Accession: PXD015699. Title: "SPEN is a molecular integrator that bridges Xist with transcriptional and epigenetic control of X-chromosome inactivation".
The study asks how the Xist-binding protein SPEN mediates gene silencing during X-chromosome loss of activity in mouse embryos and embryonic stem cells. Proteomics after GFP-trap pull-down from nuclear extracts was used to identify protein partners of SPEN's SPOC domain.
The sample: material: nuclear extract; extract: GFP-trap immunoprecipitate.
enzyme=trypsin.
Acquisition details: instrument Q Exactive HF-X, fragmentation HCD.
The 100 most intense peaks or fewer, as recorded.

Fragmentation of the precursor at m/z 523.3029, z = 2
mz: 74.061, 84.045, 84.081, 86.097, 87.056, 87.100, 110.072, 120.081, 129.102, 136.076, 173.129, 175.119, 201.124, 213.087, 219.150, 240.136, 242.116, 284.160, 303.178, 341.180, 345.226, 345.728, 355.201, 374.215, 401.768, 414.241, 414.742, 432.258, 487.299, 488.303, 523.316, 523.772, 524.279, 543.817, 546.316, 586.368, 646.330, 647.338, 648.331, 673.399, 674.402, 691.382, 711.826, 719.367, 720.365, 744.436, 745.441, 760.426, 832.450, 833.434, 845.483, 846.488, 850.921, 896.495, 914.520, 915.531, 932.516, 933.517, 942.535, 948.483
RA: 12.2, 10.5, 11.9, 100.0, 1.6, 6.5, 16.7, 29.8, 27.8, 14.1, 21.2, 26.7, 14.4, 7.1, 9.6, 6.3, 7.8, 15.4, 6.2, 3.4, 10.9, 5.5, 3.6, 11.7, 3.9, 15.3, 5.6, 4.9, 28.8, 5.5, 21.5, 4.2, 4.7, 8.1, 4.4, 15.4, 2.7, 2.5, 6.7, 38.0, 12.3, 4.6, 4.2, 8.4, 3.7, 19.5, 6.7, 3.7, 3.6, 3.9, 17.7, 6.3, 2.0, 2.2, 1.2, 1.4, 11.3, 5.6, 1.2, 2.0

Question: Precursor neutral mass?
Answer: 1044.591 Da, which is the difference m/z − 1.00728 multiplied by 2.

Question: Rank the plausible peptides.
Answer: LSTASVIQAR
How sure: 98%
Lower-ranked matches: none

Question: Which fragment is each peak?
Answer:
* 86.097 = immonium L/I
* 673.399 = y(6)
* 487.299 = y(4)
* 175.119 = y(1)
* 173.129 = a(2)
* 744.436 = y(7)
* 845.483 = y(8)
* 284.160 = b(3)-H2O
* 586.368 = y(5)
* 414.241 = y(8)-H2O^2+
* 201.124 = b(2)
* 674.402 = y(6) isotope
* 74.061 = immonium T
* 374.215 = y(3)
* 932.516 = y(9)
* 84.045 = immonium Q-NH3
* 745.441 = y(7) isotope
* 87.100 = immonium L/I isotope
* 846.488 = y(8) isotope
* 933.517 = y(9) isotope
* 414.742 = y(8)-H2O^2+ isotope
* 488.303 = y(4) isotope
* 355.201 = b(4)-H2O

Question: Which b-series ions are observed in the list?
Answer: b2.

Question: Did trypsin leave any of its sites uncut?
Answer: There are none.

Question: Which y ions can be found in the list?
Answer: y1, y3, y4, y5, y6, y7, y8 and y9.

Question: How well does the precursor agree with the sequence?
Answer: The error is -1.4 ppm relative to the theoretical m/z of 523.3037.